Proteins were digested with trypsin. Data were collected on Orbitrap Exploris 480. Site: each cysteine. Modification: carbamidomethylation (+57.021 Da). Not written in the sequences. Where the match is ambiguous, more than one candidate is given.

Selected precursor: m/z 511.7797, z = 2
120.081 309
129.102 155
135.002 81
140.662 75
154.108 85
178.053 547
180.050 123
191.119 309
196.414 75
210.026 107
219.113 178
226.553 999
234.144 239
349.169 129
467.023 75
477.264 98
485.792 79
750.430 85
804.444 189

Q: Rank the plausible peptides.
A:
- AFEVVKDSK: very high, 99%

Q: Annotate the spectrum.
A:
F immonium	120.08
y1-H2O	129.10
a2	191.12
b2	219.11
y2	234.14
y3	349.17
y4	477.26
y7	804.44